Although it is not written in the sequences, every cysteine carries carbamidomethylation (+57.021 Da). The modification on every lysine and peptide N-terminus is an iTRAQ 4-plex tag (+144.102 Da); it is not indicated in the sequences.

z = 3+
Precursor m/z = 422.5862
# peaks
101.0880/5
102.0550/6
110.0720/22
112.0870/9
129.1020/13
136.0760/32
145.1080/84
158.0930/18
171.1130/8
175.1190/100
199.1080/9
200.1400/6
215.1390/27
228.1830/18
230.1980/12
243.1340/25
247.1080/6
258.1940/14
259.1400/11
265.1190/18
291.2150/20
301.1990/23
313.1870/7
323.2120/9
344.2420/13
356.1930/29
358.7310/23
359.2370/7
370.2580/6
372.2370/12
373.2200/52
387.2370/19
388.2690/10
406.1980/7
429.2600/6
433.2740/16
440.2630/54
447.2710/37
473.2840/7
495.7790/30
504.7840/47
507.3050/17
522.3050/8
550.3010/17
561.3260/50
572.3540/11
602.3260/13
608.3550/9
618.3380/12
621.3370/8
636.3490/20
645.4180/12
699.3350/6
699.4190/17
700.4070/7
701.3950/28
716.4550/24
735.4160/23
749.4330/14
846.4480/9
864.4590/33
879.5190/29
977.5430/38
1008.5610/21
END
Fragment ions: 175.1190 -> y1 +R, 373.2200 -> y3 +PT, 645.4180 -> y4 +K, 323.2120 -> y4^2, 716.4550 -> y5 +A, 358.7310 -> y5^2, 879.5190 -> y6 +Y, 440.2630 -> y6^2, 1008.5610 -> y7 +E, 504.7840 -> y7^2, 258.1940 -> b1 +I, 387.2370 -> b2 +E, 550.3010 -> b3 +Y, 621.3370 -> b4 +A, 447.2710 -> b5^2 +K, 158.0930 -> y1-17, 259.1400 -> y2-17, 356.1930 -> y3-17, 495.7790 -> y7-18^2, 230.1980 -> a1, 522.3050 -> a3, 171.1130 -> int(PT-28), 199.1080 -> int(PT), 344.2420 -> int(AK), 370.2580 -> int(KP), 507.3050 -> int(YAK), 636.3490 -> int(EYAK), 102.0550 -> imm. E, 112.0870 -> imm. R-17, 136.0760 -> imm. Y, 145.1080 -> whole tag
Match: IEYAKPTR
Confidence: 99%
Molecular formula: C52[13C]6H96N14[15N]2O15
Calculated monoisotopic mass: 1264.7383 Da
Matched intensity: 60%
Cleavages seen: 6 of 7
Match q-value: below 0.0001
Protein match: Heterogeneous nuclear ribonucleoprotein L (Hnrnpl, Q8R081)
Position in protein: 262-269
Precursor neutral mass: 1264.737 Da

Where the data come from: Source species: Mus musculus. Cmtm4 knockout mice made by CRISPR-Cas9 show male infertility. Sperm proteins from pooled knockout and wild-type mice were compared by iTRAQ-labelled quantitative proteomics. The proteins underwent trypsin digestion. Measurements were performed with Q Exactive as the instrument.